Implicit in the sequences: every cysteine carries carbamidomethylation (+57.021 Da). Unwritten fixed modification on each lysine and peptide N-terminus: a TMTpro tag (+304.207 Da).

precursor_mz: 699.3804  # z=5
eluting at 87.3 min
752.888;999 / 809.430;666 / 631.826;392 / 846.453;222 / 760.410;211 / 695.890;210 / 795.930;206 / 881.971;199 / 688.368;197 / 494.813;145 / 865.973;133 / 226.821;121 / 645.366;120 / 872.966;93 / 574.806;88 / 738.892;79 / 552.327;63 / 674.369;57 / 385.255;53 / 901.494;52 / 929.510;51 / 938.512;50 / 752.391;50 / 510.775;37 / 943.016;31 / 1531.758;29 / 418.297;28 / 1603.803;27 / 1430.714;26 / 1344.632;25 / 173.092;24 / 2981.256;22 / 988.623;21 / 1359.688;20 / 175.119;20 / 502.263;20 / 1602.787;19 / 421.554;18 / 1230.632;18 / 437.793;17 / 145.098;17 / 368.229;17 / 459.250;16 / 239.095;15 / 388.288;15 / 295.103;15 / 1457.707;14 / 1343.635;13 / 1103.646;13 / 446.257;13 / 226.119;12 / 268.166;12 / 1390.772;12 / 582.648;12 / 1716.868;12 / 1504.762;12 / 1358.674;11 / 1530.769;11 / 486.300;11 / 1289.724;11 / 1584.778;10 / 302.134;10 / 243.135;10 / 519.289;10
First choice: IADRMEQNLELLATAETWDNGKPIR [almost certain]
Mods: only the fixed ones
Formula: C140[13C]14H252N38[15N]4O47S
Calculated mass: 3491.8692 Da
Mass error: -1.0 ppm
Matched intensity: 87%
Cleavages seen: 19 of 24
Neutral mass: 3491.866 Da
Residues whose order the peaks leave open: A2-M5, G21-K22, P23-I24
Peak assignments: 175.119 -> y1, 385.255 -> y3, 437.793 -> y5++, 988.623 -> y6, 494.813 -> y6++, 1103.646 -> y7, 552.327 -> y7++, 1289.724 -> y8, 645.366 -> y8++, 1390.772 -> y9, 695.890 -> y9++, 760.410 -> y10++, 795.930 -> y11++, 846.453 -> y12++, 881.971 -> y13++, 938.512 -> y14++, 418.297 -> b1, 446.257 -> b5++, 510.775 -> b6++, 574.806 -> b7++, 631.826 -> b8++, 688.368 -> b9++, 1504.762 -> b10, 752.888 -> b10++, 809.430 -> b11++, 865.973 -> b12++, 901.494 -> b13++, 368.229 -> y3-NH3, 486.300 -> y6-NH3++, 872.966 -> y13-H2O++, 929.510 -> y14-H2O++, 502.263 -> b6-NH3++, 943.016 -> b14-H2O++, 145.098 -> int(AT-CO), 173.092 -> int(AT), 243.135 -> int(LE), 302.134 -> int(TAE)

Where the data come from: The proteins had been digested by trypsin. The spectra were recorded on Orbitrap Fusion Lumos.